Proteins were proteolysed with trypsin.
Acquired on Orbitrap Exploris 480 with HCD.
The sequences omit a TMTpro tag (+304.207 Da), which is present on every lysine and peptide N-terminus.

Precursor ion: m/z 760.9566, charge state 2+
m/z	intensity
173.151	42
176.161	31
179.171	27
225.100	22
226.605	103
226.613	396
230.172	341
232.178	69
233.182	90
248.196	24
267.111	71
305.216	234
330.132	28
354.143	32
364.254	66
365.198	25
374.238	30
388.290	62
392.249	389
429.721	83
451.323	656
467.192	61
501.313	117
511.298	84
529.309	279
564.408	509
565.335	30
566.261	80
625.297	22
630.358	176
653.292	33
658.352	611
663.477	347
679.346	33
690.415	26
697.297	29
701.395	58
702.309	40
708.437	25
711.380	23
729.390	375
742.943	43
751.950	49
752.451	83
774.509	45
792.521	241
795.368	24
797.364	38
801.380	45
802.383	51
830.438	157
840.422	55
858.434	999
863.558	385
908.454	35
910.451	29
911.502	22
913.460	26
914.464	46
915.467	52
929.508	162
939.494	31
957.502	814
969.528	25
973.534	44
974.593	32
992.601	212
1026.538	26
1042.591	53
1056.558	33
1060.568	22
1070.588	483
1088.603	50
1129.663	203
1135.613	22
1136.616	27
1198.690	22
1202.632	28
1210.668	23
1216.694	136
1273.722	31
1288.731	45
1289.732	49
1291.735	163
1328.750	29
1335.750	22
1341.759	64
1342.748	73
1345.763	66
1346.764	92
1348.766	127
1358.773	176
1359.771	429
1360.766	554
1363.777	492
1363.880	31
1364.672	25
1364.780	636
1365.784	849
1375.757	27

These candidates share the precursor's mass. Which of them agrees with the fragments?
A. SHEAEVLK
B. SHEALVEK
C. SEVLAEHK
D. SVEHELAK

The answer is SHEAEVLK, option A.

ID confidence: firm, 99%
Assigned peaks:
451.323: y1
564.408: y2
663.477: y3
792.521: y4
863.558: y5
992.601: y6
1129.663: y7
565.335: y7 2+
392.249: b1
529.309: b2
658.352: b3
729.390: b4
365.198: b4 2+
858.434: b5
429.721: b5 2+
957.502: b6
1070.588: b7
774.509: y4-H2O
974.593: y6-H2O
511.298: b2-H2O
711.380: b4-H2O
840.422: b5-H2O
939.494: b6-H2O
364.254: a1
501.313: a2
630.358: a3
701.395: a4
830.438: a5
929.508: a6
1042.591: a7
751.950: precursor-H2O 2+
267.111: int. HE
330.132: int. EAE
467.192: int. HEAE
305.216: whole tag
752.451: precursor-H2O 2+ isotope